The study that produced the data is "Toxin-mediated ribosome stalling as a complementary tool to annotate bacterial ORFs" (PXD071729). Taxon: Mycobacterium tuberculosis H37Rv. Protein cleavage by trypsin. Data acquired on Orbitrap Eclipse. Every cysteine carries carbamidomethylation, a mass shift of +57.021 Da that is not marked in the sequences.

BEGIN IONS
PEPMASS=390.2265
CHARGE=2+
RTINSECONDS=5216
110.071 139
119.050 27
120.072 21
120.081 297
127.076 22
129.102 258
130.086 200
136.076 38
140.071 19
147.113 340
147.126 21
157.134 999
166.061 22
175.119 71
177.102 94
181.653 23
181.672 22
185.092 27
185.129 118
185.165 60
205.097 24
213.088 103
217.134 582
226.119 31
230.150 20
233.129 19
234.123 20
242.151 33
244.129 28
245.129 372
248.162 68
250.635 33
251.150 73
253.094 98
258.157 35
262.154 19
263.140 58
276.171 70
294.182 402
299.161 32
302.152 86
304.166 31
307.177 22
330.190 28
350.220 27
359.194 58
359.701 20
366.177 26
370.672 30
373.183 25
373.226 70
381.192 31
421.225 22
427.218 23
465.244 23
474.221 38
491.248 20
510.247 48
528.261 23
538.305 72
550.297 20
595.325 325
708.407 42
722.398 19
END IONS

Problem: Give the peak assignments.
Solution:
  120.081 immonium F
  129.102 y1-H2O
  130.086 y1-NH3
  147.113 y1
  157.134 a2
  177.102 internal GF-CO
  185.129 b2
  205.097 internal GF
  217.134 internal FP-CO
  242.151 b3
  245.129 internal FP
  276.171 y2-H2O
  294.182 y2
  302.152 internal GFP
  373.226 y3-H2O
  538.305 y4
  595.325 y5
  708.407 y6

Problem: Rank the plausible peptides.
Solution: ALGFPFK, 0.98

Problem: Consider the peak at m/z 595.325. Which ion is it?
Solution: The peak at m/z 595.325 comes from y5, that is, the last 5 residues (GFPFK), charge 1+.

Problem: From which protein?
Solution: Large ribosomal subunit protein uL5 (rplE, P9WH83), residues 179 to 185.

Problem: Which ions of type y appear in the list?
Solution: y1, y2, y4, y5 and y6.

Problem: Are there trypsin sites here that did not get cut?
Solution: Zero missed sites.